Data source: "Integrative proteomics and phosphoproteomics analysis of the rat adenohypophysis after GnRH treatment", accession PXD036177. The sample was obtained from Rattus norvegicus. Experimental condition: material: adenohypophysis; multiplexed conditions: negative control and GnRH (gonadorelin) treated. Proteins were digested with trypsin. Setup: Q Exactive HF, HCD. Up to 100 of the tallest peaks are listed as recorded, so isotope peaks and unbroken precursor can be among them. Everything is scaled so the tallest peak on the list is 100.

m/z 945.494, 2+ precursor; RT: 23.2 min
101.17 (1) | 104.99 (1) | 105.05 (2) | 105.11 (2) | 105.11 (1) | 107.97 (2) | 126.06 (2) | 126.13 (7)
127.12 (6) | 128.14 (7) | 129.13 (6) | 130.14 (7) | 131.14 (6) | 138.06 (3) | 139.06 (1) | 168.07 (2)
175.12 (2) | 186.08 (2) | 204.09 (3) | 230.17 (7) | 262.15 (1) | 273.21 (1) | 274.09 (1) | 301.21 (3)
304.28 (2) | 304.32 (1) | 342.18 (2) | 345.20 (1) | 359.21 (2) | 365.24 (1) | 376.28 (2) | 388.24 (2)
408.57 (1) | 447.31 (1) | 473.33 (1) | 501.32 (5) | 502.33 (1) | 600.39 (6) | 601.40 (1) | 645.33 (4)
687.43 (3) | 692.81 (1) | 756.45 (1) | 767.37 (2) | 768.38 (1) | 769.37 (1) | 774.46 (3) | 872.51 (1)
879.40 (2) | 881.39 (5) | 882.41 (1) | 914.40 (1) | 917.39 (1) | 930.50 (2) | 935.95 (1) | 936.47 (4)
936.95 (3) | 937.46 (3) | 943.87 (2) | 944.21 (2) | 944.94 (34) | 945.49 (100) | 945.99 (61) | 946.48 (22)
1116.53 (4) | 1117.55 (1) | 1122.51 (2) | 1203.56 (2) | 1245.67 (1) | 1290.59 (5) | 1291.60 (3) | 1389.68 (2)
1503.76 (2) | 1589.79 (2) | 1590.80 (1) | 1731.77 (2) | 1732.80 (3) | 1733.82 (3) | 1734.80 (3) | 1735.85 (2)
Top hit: (tmt)-ASLVSSPSSAEGTQPSR (very high, 99%)
PTMs: a TMT 6/10/11-plex tag on the N-terminus
Theoretical neutral mass: 1888.9693 Da
Matched intensity: 26%
Backbone bonds with an ion: 10 of 16
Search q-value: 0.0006
Source protein: Ubiquilin-1 (Ubqln1, Q9JJP9)
Protein positions: 288-304
Annotated peaks: 126.13 -> reporter ion, 127.12 -> reporter ion, 128.14 -> reporter ion, 129.13 -> reporter ion, 130.14 -> reporter ion, 131.14 -> reporter ion, 175.12 -> y1, 230.17 -> intact tag, 262.15 -> y2, 273.21 -> a1, 301.21 -> b1, 342.18 -> y3-NH3, 359.21 -> y3, 388.24 -> b2, 473.33 -> a3, 501.32 -> b3, 600.39 -> b4, 601.40 -> b4 isotope, 645.33 -> y6, 687.43 -> b5, 756.45 -> b6-H2O, 774.46 -> b6, 1116.53 -> y11, 1203.56 -> y12, 1245.67 -> b11, 1290.59 -> y13, 1291.60 -> y13 isotope, 1389.68 -> y14, 1589.79 -> y16, 1590.80 -> y16 isotope